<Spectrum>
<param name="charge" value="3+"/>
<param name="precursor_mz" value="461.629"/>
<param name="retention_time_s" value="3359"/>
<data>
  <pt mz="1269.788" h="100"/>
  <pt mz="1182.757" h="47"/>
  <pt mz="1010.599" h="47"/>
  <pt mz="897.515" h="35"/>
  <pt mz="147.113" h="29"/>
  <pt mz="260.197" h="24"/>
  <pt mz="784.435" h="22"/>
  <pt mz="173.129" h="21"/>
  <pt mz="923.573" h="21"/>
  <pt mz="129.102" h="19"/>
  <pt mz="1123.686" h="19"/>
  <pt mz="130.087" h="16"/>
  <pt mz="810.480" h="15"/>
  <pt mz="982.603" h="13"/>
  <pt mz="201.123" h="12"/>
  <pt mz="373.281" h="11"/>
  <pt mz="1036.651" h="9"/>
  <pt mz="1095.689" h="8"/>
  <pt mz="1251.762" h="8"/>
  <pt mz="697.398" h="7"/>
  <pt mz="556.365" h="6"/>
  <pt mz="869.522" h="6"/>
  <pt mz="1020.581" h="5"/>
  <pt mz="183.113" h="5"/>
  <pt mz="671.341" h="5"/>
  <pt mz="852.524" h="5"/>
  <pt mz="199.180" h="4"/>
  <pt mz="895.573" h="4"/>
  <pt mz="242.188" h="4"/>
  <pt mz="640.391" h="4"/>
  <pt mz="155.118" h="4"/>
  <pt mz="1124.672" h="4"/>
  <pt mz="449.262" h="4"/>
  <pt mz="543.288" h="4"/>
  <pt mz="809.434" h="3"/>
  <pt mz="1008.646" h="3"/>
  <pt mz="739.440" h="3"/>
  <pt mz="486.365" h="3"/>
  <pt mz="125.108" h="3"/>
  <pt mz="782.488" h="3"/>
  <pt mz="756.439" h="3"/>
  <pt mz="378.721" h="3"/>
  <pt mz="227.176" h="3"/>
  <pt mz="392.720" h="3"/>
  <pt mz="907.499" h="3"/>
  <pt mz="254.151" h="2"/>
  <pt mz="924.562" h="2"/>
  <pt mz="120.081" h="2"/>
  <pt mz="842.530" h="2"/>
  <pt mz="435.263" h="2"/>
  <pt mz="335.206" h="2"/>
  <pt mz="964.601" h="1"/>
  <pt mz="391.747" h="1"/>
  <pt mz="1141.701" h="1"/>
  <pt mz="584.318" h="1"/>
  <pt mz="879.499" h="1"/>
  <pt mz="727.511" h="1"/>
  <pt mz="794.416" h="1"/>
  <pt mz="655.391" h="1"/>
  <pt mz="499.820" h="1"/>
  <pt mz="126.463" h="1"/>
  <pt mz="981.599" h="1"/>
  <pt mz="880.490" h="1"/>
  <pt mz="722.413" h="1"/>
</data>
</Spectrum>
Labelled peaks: 147.113 is y1 +K, 260.197 is y2 +L, 373.281 is y3 +L, 486.365 is y4 +L, 727.511 is y6 +QL, 842.530 is y7 +D, 499.820 is y8++ +R, 556.365 is y9++ +I, 1182.757 is y10 +A, 1269.788 is y11 +S, 201.123 is b2 +LS, 784.435 is b7, 392.720 is b7++, 897.515 is b8 +L, 449.262 is b8++, 1010.599 is b9 +L, 1123.686 is b10 +L, 129.102 is y1-H2O, 130.087 is y1-NH3, 242.188 is y2-H2O, 183.113 is b2-H2O, 254.151 is b3-H2O, 879.499 is b8-H2O, 880.490 is b8-NH3, 173.129 is a2, 756.439 is a7, 869.522 is a8, 982.603 is a9, 1095.689 is a10, 199.180 is int LL-CO, 227.176 is int LL
Call: LSAIRDQLLLLK
Conf.: 99%
Modifications: none | Elemental formula: C63H115N17O17 | Explained intensity: 78% | Bond coverage: 11 of 11 | Protein: Uncharacterized protein (SMACR_05521, A0A8S8ZW50) | Location: 21-32 | Organism: Sordaria macrospora | Measured neutral mass: 1381.865 Da | Residues whose order the peaks leave open: none

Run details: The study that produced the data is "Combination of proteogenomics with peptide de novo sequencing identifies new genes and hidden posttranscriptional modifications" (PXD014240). Sample: Sordaria macrospora. Experimental condition: strain: R19027 (wild type); genotype: wild type; genome: PRJNA391581; material: mycelium; time: 7 days; medium: BMM liquid medium; method: trypsin digestion, pH 8. Proteolysis: trypsin.